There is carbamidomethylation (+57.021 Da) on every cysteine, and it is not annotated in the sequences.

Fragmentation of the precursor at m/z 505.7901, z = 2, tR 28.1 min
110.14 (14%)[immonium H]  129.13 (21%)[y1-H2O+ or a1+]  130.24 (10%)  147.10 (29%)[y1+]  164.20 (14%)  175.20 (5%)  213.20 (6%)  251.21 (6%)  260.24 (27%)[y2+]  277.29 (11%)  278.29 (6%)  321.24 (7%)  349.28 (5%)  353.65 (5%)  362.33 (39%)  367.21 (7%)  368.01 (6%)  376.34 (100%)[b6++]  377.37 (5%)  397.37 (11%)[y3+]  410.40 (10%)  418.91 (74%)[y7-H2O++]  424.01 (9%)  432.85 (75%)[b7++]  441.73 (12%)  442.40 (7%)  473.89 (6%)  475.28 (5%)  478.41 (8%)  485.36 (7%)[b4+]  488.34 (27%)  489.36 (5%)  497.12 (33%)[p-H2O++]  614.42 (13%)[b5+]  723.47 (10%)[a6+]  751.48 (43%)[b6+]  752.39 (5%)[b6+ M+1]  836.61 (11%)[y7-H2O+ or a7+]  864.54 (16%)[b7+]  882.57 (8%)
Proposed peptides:
* RKAEEHIK - 0.98
Mods: none
Formula: C43H75N15O13
Monoisotopic mass: 1009.5669 Da
Error: -1.2 ppm
Explained intensity: 68%
Bond coverage: 4 of 7
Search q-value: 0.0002
Stretches of unproven order: R1-E4

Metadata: The sample was prepared from Salmonella phage SPN3US. Conditions of this sample: material: cells; medium: M9CA medium with glucose. Proteins were subjected to digestion with trypsin. Instrument = Orbitrap Fusion Lumos. Fragments were measured at unit resolution, so match them within 0.5 m/z.